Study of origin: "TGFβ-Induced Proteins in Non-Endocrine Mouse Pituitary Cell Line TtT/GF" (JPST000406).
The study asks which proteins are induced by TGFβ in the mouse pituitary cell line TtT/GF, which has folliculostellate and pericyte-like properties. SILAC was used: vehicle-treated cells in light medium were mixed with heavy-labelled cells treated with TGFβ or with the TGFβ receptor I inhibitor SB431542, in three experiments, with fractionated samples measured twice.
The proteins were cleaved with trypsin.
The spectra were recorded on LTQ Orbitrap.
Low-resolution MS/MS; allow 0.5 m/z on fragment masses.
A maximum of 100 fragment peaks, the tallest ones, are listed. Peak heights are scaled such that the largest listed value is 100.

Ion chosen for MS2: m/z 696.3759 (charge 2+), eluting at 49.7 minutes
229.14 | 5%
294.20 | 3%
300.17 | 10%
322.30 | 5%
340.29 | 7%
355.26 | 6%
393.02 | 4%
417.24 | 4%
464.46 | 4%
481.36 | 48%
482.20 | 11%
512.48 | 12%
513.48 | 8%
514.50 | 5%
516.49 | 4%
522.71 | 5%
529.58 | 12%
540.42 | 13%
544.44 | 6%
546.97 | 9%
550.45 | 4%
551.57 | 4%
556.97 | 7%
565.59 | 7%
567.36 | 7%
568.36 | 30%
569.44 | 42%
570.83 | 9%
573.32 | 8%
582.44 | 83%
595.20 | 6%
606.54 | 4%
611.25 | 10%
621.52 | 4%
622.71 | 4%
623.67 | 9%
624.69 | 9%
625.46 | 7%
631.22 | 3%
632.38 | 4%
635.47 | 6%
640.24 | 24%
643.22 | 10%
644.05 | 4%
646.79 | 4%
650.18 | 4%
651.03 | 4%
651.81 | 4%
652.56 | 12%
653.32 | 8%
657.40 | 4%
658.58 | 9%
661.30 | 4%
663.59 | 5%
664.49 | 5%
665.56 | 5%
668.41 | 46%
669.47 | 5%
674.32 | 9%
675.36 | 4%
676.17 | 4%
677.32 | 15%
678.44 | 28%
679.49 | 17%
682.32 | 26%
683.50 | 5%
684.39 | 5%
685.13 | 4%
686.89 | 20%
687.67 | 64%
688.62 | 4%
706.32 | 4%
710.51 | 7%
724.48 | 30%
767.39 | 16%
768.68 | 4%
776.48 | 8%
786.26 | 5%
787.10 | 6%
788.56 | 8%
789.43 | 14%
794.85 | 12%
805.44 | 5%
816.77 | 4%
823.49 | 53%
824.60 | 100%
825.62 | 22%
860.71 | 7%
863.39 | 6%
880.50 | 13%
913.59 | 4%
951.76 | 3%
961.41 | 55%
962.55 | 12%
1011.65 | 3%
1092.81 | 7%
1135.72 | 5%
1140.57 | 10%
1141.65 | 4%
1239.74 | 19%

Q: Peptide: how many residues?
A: A total of 13 residues.

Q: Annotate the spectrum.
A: y4 at 512.48 | y5 +G at 569.44 | y6 +V at 668.41 | y8 +GV at 824.60 | y9++ +H at 481.36 | y10++ +M at 546.97 | y11++ +A at 582.44 | y12++ +D at 640.24 | b2 +ID at 229.14 | b3 +A at 300.17 | b5 +MH at 568.36 | b7 +GV at 724.48 | b8 +V at 823.49 | b9 +G at 880.50 | b11 +PY at 1140.57 | b11++ at 570.83 | b12 +V at 1239.74 | b8-H2O at 805.44 | a5 at 540.42 | precursor-H2O++ at 687.67 | y6 13C at 669.47 | y8 13C at 825.62 | b11 13C at 1141.65

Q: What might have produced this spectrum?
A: {"IDAMHGVVGPYVK(+6.02)": "high, 99%"}

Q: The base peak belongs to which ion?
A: That peak, m/z 824.60, is y8: the last 8 residues (GVVGPYVK), charge 1+.